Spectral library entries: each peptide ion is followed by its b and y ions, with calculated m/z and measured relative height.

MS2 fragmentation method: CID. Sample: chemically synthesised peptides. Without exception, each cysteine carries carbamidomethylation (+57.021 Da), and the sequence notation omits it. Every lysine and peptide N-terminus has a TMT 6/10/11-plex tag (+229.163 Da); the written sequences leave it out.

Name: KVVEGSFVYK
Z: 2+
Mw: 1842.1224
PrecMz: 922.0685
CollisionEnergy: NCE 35
ms2:
- [376.276, 52, "y1"]
- [486.318, 1, "b5++"]
- [529.790, 9, "y7++"]
- [539.339, 91, "y2"]
- [587.428, 100, "b1"]
- [603.368, 23, "b7++"]
- [638.407, 37, "y3"]
- [652.903, 24, "b8++"]
- [686.497, 66, "b2"]
- [734.434, 12, "b9++"]
- [785.476, 79, "y4"]
- [872.508, 21, "y5"]
- [914.608, 63, "b4"]
- [929.529, 70, "y6"]
- [971.629, 16, "b5"]
- [1058.572, 82, "y7"]
- [1157.640, 68, "y8"]
- [1205.729, 50, "b7"]
- [1256.709, 81, "y9"]
- [1304.798, 85, "b8"]
- [1467.861, 52, "b9"]

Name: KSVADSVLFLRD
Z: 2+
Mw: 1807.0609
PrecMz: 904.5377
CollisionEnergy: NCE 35
ms2:
- [403.230, 2, "y3"]
- [425.245, 2, "y7++"]
- [518.277, 1, "y9++"]
- [523.816, 6, "b6++"]
- [550.298, 4, "y4"]
- [573.350, 20, "b7++"]
- [587.428, 19, "b1"]
- [629.892, 32, "b8++"]
- [663.382, 4, "y5"]
- [674.460, 5, "b2"]
- [703.426, 20, "b9++"]
- [759.968, 9, "b10++"]
- [762.451, 4, "y6"]
- [773.529, 12, "b3"]
- [838.019, 30, "b11++"]
- [844.566, 9, "b4"]
- [849.483, 100, "y7"]
- [959.593, 92, "b5"]
- [964.510, 5, "y8"]
- [1035.547, 6, "y9"]
- [1046.625, 5, "b6"]
- [1134.615, 4, "y10"]
- [1145.693, 6, "b7"]
- [1221.647, 14, "y11"]
- [1258.777, 7, "b8"]
- [1405.846, 5, "b9"]
- [1518.930, 4, "b10"]

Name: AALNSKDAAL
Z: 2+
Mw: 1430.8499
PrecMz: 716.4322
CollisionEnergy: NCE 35
ms2:
- [301.207, 9, "b1"]
- [372.244, 9, "b2"]
- [485.328, 7, "b3"]
- [522.334, 11, "b6++"]
- [530.814, 2, "y8++"]
- [566.332, 3, "y9++"]
- [579.848, 85, "b7++"]
- [599.371, 6, "b4"]
- [615.366, 50, "b8++"]
- [650.885, 100, "b9++"]
- [686.403, 9, "b5"]
- [746.461, 4, "y5"]
- [833.493, 5, "y6"]
- [947.536, 8, "y7"]
- [1043.661, 1, "b6"]
- [1060.620, 7, "y8"]
- [1131.657, 8, "y9"]

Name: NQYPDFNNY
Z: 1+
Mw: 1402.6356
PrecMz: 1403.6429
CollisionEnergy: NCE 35
ms2:
- [472.272, 22, "b2"]
- [635.335, 73, "b3"]
- [732.388, 3, "b4"]
- [769.315, 15, "y6"]
- [847.415, 100, "b5"]
- [932.378, 12, "y7"]
- [994.483, 27, "b6"]
- [1060.437, 3, "y8"]
- [1108.526, 34, "b7"]
- [1222.569, 44, "b8"]

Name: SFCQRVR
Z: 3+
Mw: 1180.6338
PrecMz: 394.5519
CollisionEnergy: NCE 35
ms2:
- [175.119, 58, "y1"]
- [215.648, 2, "y3++"]
- [274.187, 22, "y2"]
- [279.677, 7, "y4++"]
- [317.202, 23, "b1"]
- [359.693, 6, "y5++"]
- [430.288, 3, "y3"]
- [433.227, 11, "y6++"]
- [454.734, 99, "b5++"]
- [464.271, 53, "b2"]
- [504.268, 100, "b6++"]
- [558.347, 2, "y4"]
- [624.301, 13, "b3"]
- [752.360, 4, "b4"]